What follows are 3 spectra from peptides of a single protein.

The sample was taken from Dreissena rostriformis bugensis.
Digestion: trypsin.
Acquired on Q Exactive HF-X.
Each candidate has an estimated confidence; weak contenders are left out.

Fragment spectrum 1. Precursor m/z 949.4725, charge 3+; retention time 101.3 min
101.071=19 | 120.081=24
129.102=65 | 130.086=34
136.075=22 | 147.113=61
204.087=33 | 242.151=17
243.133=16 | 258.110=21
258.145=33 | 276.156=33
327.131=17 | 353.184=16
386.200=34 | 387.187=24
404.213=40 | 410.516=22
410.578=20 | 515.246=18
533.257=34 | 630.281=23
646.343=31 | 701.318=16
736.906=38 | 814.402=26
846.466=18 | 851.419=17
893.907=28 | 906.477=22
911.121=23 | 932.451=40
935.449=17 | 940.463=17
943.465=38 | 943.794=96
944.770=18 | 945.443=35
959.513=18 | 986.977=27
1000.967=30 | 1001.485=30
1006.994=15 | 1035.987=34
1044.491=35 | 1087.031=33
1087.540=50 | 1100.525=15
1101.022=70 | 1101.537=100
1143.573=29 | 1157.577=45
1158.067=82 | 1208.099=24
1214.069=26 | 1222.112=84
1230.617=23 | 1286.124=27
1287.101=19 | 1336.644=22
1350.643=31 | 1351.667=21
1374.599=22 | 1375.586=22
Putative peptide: DRDNSLLMAENDRQQTISLLEQEK
ID confidence: high
Fragment ions:
101.071,immonium Q
129.102,y1-H2O+
130.086,y1-NH3+
147.113,y1+
243.133,int LE
258.110,int EQ
258.145,y2-H2O+
276.156,y2+
386.200,y3-H2O+
387.187,y3-NH3+
404.213,y3+
515.246,y4-H2O+
533.257,y4+
630.281,b11++
646.343,y5+
701.318,b6+
736.906,y12++
814.402,b7+
846.466,y7+
893.907,b15++
911.121,y23+++
943.465,parent-H2O+++
943.794,parent-NH3+++
945.443,b8+
1000.967,b17++
1035.987,b18-NH3++
1044.491,b18++
1101.022,b19++
1157.577,b20++
1222.112,b21++
1230.617,y21++
1286.124,b22++
1350.643,b23++
1374.599,b12+

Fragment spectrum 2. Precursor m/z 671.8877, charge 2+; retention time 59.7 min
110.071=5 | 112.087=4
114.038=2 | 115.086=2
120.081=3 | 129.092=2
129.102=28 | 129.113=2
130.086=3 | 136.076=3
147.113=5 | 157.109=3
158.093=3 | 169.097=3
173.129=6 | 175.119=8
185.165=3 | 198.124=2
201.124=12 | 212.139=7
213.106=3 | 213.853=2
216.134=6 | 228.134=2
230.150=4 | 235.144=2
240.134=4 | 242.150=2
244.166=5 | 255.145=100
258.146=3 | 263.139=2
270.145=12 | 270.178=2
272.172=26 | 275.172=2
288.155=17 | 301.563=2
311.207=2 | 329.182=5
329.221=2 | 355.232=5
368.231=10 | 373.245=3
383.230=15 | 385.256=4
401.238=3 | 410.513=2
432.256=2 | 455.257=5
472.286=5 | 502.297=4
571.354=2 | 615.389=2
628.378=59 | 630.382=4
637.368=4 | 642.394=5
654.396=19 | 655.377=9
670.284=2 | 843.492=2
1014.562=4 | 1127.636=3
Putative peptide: SKLGNEVINLQK
ID confidence: high
Fragment ions:
129.102,y1-H2O+
130.086,y1-NH3+
147.113,y1+
198.124,b2-H2O+
216.134,b2+
258.146,y2-NH3+
275.172,y2+
311.207,b3-H2O+
329.221,b3+
368.231,b4-H2O+
502.297,y4+
615.389,y5+
628.378,y11++
843.492,y7+
1014.562,y9+
1127.636,y10+

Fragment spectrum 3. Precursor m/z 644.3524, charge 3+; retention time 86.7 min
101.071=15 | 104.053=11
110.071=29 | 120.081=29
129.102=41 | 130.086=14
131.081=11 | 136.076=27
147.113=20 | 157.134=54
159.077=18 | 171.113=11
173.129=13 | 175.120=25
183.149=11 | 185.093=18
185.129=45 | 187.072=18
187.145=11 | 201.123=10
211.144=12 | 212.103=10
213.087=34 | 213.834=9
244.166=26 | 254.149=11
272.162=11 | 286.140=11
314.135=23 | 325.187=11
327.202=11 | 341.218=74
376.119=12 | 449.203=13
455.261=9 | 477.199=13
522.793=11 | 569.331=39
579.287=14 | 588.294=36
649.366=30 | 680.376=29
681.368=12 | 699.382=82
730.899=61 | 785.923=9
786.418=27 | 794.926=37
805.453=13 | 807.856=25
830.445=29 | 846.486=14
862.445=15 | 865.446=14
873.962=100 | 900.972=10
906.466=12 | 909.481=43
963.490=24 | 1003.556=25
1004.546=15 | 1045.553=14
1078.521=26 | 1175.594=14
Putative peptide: LASAQTALMLQEETIRR
ID confidence: high
Fragment ions:
101.071,immonium Q
104.053,immonium M
157.134,a2+
175.120,y1+
185.129,b2+
244.166,a3+
254.149,b3-H2O+
272.162,b3+
325.187,b4-H2O+
522.793,y8++
680.376,y11++
730.899,y12++
785.923,y13-H2O++
786.418,y6-NH3+
794.926,y13++
830.445,y14++
865.446,y15-NH3++
873.962,y15++
900.972,y16-NH3++
909.481,y16++

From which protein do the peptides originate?
Rootletin-like coiled-coil domain-containing protein (DPMN_119769, A0A9D4GJU7, Dreissena polymorpha).